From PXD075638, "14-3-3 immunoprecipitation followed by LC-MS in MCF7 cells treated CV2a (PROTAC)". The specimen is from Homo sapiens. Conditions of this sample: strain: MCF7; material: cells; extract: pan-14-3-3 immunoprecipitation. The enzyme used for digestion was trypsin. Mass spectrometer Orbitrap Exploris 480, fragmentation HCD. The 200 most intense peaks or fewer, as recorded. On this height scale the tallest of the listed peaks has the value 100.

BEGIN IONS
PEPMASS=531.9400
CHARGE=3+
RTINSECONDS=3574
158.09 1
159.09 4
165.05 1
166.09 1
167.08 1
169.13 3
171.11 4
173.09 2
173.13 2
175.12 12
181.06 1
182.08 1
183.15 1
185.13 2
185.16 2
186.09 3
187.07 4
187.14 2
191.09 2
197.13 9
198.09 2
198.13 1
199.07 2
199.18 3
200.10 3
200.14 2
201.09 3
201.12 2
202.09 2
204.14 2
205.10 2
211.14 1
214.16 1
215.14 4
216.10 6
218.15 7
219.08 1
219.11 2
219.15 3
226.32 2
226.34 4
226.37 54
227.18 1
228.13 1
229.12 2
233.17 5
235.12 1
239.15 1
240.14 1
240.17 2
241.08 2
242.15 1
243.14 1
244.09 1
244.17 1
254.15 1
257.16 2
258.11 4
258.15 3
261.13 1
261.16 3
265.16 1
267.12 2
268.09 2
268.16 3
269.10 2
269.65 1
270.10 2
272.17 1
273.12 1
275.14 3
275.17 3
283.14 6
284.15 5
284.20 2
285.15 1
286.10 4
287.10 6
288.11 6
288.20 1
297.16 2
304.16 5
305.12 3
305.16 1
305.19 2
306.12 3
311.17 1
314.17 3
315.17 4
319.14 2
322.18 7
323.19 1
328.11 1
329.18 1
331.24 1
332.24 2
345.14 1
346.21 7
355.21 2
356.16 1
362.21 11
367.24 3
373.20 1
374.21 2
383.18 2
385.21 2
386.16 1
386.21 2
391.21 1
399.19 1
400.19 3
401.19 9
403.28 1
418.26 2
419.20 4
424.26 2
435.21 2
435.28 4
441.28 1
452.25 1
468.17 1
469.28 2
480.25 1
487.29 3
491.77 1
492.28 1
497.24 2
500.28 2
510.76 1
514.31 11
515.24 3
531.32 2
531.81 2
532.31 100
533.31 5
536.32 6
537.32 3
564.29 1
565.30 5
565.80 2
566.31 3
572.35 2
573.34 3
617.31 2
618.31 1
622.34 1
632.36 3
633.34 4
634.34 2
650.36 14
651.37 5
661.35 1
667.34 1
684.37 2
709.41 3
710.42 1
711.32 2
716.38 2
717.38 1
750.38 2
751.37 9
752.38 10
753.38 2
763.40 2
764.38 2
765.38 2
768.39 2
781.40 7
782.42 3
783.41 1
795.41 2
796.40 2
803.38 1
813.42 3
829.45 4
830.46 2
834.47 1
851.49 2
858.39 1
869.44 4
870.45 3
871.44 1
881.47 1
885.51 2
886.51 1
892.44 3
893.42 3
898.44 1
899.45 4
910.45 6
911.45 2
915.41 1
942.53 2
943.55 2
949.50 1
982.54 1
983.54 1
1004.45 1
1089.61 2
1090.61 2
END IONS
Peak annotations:
y1-17	158.09
b2	171.11
y1	175.12
b3	284.20
y2-17	305.16
y2	322.18
y2 M+1	323.19
y6^2+	391.21
a5	441.28
b5-17	452.25
b5	469.28
y4	536.32
y4 M+1	537.32
y5-18	632.36
y5-17	633.34
y5-17 M+1	634.34
y5	650.36
y5 M+1	651.37
b7-17	667.34
b7	684.37
y6-18	763.40
y6	781.40
b8-18	795.41
b8	813.42
y7-18	892.44
y7-17	893.42
y7	910.45
y7 M+1	911.45
Candidate: LGIGQSQEMNTLFR
ID confidence: 0.99
Runners-up: n/a
Molecular formula: C68H112N20O22S
Monoisotopic mass: 1592.7981 Da
Cleavages seen: 9 of 13
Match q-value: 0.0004
Precursor neutral mass: 1592.798 Da
Residues whose order the peaks leave open: L1-G2, G4-Q5, S6-Q7, T11-L12